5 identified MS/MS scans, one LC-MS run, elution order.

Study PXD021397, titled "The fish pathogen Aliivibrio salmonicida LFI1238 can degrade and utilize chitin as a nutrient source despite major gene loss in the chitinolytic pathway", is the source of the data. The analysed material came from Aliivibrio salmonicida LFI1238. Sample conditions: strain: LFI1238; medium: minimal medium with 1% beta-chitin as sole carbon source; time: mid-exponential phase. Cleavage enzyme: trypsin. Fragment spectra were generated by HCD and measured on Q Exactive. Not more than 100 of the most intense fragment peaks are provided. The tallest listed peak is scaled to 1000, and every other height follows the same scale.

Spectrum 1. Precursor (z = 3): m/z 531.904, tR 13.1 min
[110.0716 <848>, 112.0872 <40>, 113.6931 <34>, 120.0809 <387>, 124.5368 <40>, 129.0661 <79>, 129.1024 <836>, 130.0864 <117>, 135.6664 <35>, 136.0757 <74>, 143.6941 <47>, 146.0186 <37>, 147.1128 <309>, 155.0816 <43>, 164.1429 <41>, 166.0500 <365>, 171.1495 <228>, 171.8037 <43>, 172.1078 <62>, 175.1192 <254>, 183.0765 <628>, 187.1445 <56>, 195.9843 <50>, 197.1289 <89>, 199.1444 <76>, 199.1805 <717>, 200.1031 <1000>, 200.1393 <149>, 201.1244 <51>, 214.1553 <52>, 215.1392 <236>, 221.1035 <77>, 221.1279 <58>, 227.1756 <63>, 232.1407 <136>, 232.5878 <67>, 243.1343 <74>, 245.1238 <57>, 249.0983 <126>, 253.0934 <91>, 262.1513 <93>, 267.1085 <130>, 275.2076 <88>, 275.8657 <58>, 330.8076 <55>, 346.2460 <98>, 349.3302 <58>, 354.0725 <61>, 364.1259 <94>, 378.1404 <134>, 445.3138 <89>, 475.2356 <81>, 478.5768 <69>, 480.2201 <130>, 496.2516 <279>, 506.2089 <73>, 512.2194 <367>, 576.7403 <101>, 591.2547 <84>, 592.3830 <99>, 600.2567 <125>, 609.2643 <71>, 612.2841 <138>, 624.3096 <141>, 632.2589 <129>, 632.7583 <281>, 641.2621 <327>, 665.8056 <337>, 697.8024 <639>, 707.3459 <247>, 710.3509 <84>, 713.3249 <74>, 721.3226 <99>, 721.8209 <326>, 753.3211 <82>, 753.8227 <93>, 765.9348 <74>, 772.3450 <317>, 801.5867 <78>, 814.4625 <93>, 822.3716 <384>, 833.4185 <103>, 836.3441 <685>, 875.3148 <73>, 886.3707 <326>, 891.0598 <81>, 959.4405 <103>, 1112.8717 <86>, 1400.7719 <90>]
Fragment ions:
ion	m/z
y1 +R	175.1192
y2 +S	262.1513
y4 +SF	496.2516
y5 +Q	624.3096
y7 +DM(+15.99)	886.3707
y8++ +H	512.2194
y9++ +E	576.7403
y10++ +E	641.2621
y11++ +I	697.8024
b2 +AQ	200.1031
y2-NH3	245.1238
y6-CH4SO	707.3459
y7-CH4SO	822.3716
y8-CH4SO++	480.2201
y10-CH4SO++	609.2643
y10-H2O++	632.2589
y11-CH4SO++	665.8056
b2-NH3	183.0765
a2	172.1078
H immonium	110.0716
R-NH3 immonium	112.0872
F immonium	120.0809
Sequence: AQIEEHDM(+15.99)QSFSR (99%)
Monoisotopic mass: 1592.6889 Da
Protein: Membrane protein (VSAL_I0728, B6EGY6)
Neutral mass: 1592.690 Da
Order not shown by the fragments: A1-Q2, D7-M8, S10-F11

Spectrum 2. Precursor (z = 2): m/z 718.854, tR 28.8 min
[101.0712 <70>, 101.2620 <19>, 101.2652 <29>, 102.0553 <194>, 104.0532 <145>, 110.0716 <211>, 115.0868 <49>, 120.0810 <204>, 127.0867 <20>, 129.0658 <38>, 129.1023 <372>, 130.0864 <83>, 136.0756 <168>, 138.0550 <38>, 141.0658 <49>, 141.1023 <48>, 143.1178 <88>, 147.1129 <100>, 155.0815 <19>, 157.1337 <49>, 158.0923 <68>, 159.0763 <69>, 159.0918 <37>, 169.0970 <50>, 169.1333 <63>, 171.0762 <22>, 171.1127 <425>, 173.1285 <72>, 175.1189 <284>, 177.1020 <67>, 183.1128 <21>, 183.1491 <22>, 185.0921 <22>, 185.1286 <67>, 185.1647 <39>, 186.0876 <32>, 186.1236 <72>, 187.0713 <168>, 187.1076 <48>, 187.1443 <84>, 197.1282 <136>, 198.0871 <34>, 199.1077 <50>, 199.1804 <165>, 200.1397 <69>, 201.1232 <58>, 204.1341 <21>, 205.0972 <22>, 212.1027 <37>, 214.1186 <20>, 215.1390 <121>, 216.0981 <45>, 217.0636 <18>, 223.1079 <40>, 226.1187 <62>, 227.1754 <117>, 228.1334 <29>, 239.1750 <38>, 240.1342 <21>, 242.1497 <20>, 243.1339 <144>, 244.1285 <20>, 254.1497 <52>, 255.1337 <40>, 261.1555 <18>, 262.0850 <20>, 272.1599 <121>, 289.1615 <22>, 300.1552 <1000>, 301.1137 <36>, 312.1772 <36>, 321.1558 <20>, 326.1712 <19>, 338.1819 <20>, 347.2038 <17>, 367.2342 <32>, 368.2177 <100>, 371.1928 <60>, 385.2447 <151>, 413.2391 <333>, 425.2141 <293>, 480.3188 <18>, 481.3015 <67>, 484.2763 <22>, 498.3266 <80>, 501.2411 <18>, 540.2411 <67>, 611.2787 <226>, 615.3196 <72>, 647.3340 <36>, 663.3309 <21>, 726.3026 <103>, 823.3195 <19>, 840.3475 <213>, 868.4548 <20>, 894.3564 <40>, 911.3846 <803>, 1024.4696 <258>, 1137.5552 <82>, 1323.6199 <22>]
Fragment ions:
ion	m/z
y1 +R	175.1189
y2 +Y	338.1819
y3 +S	425.2141
y4 +D	540.2411
y5 +A	611.2787
y6 +D	726.3026
y7 +N	840.3475
y8 +A	911.3846
y9 +I	1024.4696
y10 +L	1137.5552
y12 +GE	1323.6199
b2 +IG	171.1127
b3 +E	300.1552
b4 +L	413.2391
y1-NH3	158.0923
y2-NH3	321.1558
y7-NH3	823.3195
y8-NH3	894.3564
a2	143.1178
a3	272.1599
a4	385.2447
internal IA-CO	157.1337
internal GE-CO	159.0763
internal IA	185.1286
internal AN	186.0876
internal GE	187.0713
internal LI-CO	199.1804
internal EL-CO	215.1390
internal LI	227.1754
internal EL	243.1339
internal AND	301.1137
E immonium	102.0553
Y immonium	136.0756
Sequence: IGELIANDADSYR (99%)
Monoisotopic mass: 1435.6943 Da
Protein: Ubiquinone/menaquinone biosynthesis C-methyltransferase UbiE (ubiE, B6EHA4)
Neutral mass: 1435.693 Da
Order not shown by the fragments: none

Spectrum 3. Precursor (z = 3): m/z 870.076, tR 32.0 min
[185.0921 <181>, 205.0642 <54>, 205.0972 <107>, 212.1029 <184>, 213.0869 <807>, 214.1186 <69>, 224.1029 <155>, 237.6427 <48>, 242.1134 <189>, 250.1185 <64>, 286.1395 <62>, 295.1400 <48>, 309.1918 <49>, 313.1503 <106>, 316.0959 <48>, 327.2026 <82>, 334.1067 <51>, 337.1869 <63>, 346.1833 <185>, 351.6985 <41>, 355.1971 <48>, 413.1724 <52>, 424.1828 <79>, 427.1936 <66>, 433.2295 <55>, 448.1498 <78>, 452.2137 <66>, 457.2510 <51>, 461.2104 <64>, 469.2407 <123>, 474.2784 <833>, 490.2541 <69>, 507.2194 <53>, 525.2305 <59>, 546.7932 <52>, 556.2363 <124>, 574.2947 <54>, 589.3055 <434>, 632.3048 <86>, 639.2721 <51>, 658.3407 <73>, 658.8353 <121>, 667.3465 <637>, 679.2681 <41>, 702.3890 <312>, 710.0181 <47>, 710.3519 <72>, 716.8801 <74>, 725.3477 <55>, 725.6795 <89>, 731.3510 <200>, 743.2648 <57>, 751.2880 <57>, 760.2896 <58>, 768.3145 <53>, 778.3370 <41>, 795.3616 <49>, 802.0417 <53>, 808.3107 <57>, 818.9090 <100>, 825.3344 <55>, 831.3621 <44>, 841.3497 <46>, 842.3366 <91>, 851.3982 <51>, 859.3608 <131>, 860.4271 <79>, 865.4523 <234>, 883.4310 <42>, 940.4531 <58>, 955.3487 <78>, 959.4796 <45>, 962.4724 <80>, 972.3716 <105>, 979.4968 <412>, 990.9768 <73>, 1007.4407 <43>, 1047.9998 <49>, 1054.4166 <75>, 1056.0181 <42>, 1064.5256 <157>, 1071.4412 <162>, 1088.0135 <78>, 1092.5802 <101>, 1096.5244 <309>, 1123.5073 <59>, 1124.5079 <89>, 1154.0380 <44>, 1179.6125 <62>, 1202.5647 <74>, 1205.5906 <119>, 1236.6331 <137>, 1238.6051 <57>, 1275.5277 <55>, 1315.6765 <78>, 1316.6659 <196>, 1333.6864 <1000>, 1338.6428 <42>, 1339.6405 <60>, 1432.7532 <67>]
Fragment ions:
ion	m/z
y4	474.2784
y4++	237.6427
y5 +D	589.3055
y6 +I	702.3890
y6++	351.6985
y7 +Y	865.4523
y7++	433.2295
y8 +N	979.4968
y8++	490.2541
y9 +I	1092.5802
y9++	546.7932
y10 +S	1179.6125
y11 +G	1236.6331
y12 +P	1333.6864
y12++	667.3465
y13 +V	1432.7532
y13++	716.8801
y15++ +GM(+15.99)	818.9090
y16++ +E	883.4310
y17++ +N	940.4531
y18++ +T	990.9768
y19++ +N	1047.9998
y20++ +P	1096.5244
y21++ +D	1154.0380
y22++ +P	1202.5647
y22+++	802.0417
b2 +GF	205.0972
b12	1275.5277
y4-NH3	457.2510
y8-NH3	962.4724
y12-H2O	1315.6765
y12-NH3	1316.6659
y12-H2O++	658.3407
y12-NH3++	658.8353
y20-CH4SO++	1064.5256
y20-NH3++	1088.0135
internal PD-CO	185.0921
internal GM(+15.99)	205.0642
internal PN	212.1029
internal PD	213.0869
internal PGS-H2O	224.1029
internal PGS	242.1134
internal IDG	286.1395
internal PNT-H2O	295.1400
internal PNT	313.1503
internal EGM(+15.99)-H2O	316.0959
internal EGM(+15.99)	334.1067
internal PGSI	355.1971
internal PDPN	424.1828
internal PNTN	427.1936
internal NEGM(+15.99)	448.1498
internal PGSIN	469.2407
internal PDPNT	525.2305
internal PNTNE	556.2363
internal PGSINY	632.3048
internal PDPNTN	639.2721
Sequence: GFPDPNTNEGM(+15.99)VPGSINYIDGNRK (99%)
Monoisotopic mass: 2607.2024 Da
Protein: TonB-dependent iron-siderophore receptor (VSAL_I0137, B6EP95)
Neutral mass: 2607.206 Da
Order not shown by the fragments: G1-F2, G10-M11, G21-K24

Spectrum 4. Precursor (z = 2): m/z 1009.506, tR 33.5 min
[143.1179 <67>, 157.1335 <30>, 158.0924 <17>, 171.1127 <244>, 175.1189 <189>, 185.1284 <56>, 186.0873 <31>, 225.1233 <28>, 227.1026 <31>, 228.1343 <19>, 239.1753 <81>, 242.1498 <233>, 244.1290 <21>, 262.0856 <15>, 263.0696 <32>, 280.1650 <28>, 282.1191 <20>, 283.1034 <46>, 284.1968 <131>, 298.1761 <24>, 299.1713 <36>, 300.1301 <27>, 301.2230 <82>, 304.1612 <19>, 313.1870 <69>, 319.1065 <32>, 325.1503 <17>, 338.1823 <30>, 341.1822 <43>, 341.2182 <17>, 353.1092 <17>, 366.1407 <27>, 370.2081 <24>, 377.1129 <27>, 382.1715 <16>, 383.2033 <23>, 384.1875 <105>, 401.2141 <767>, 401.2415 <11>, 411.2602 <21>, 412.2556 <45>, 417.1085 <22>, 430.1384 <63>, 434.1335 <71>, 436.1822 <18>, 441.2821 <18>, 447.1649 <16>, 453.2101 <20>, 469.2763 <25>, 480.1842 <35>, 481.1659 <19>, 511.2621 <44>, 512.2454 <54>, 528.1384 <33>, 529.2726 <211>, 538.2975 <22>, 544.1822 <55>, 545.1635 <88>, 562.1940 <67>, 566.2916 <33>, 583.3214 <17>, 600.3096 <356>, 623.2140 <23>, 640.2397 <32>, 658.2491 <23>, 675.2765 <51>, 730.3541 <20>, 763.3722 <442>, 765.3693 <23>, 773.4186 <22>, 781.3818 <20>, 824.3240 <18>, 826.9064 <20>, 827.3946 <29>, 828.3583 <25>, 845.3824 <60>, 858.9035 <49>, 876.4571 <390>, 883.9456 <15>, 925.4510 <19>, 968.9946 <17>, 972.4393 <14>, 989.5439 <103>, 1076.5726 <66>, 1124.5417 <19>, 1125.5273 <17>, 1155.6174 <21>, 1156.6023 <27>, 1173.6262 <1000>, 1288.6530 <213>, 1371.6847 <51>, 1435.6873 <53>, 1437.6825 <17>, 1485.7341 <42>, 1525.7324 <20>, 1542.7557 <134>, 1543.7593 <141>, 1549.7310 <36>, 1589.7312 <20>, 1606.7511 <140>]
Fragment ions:
ion	m/z
y1 +R	175.1189
y2 +E	304.1612
y3 +P	401.2141
y4 +Q	529.2726
y5 +A	600.3096
y6 +Y	763.3722
y7 +L	876.4571
y8 +I	989.5439
y9 +S	1076.5726
y10 +P	1173.6262
y11 +D	1288.6530
y12 +M(+15.99)	1435.6873
y13 +N	1549.7310
y14 +G	1606.7511
b2 +VA	171.1127
b3 +L	284.1968
b4 +Q	412.2556
b5 +G	469.2763
b6 +N	583.3214
b7 +M(+15.99)	730.3541
b8 +D	845.3824
y1-NH3	158.0924
y3-H2O	383.2033
y3-NH3	384.1875
y4-H2O	511.2621
y4-NH3	512.2454
y10-H2O	1155.6174
y10-NH3	1156.6023
y12-CH4SO	1371.6847
y13-CH4SO	1485.7341
y14-CH4SO	1542.7557
y14-NH3	1589.7312
y15-H2O++	858.9035
b6-NH3	566.2916
b8-CH4SO	781.3818
b8-NH3	828.3583
b11-H2O	1124.5417
b11-NH3	1125.5273
a2	143.1179
a5	441.2821
internal AL-CO	157.1335
internal AL	185.1284
internal QG	186.0873
internal PE	227.1026
internal LQ	242.1498
internal NM(+15.99)	262.0856
internal M(+15.99)D	263.0696
internal PSI-H2O	280.1650
internal PSI	298.1761
internal LQG	299.1713
internal QGN	300.1301
internal ALQ	313.1870
internal GNM(+15.99)	319.1065
internal ALQG	370.2081
internal NM(+15.99)D	377.1129
internal PSIL	411.2602
internal GNM(+15.99)D	434.1335
internal QGNM(+15.99)	447.1649
y14-CH4SO isotope	1543.7593
Sequence: VALQGNM(+15.99)DPSILYAQPER (99%)
Monoisotopic mass: 2016.9939 Da
Protein: Uroporphyrinogen decarboxylase (hemE, B6ENB7)
Neutral mass: 2016.997 Da
Order not shown by the fragments: V1-A2

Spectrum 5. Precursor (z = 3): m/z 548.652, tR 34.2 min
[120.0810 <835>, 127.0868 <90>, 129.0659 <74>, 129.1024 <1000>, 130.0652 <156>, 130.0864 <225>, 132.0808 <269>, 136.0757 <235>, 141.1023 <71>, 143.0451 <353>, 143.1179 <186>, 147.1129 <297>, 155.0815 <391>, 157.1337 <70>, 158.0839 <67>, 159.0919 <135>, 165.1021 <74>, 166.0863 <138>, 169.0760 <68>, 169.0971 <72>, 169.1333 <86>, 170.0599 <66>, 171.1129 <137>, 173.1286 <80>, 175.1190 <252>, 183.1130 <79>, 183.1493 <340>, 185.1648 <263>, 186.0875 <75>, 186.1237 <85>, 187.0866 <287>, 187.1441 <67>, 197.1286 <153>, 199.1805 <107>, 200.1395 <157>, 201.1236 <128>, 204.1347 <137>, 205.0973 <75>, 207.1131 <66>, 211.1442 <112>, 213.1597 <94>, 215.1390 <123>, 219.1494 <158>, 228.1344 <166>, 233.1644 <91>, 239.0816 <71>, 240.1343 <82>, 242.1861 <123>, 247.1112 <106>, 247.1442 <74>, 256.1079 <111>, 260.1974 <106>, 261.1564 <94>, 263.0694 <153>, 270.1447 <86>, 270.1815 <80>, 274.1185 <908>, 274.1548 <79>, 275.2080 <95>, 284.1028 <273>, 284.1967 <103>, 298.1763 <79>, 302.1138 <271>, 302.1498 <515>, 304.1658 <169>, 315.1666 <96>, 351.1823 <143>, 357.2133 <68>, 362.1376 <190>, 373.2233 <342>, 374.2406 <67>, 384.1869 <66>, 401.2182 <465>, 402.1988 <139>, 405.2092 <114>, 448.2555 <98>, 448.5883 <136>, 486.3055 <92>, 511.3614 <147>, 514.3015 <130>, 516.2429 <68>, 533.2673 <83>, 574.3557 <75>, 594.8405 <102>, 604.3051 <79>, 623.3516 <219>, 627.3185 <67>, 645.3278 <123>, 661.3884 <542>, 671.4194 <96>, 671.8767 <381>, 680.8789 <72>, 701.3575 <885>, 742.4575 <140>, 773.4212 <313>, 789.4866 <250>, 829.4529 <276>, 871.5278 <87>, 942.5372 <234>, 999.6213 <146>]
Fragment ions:
ion	m/z
y1 +K	147.1129
y2 +K	275.2080
y7	789.4866
y9 +PI	999.6213
y12++ +VM(+15.99)D	680.8789
b2 +LG	171.1129
b3 +I	284.1967
b6 +VM(+15.99)D	645.3278
y1-H2O	129.1024
y1-NH3	130.0864
y12-H2O++	671.8767
b6-H2O	627.3185
a2	143.1179
Sequence: LGIVM(+15.99)DPISSINIKK (90%)
Monoisotopic mass: 1642.9328 Da
Protein: Glutathione synthetase (gshB, B6EMV4)
Neutral mass: 1642.934 Da
Order not shown by the fragments: L1-G2, V4-D6, P7-I8, S9-I13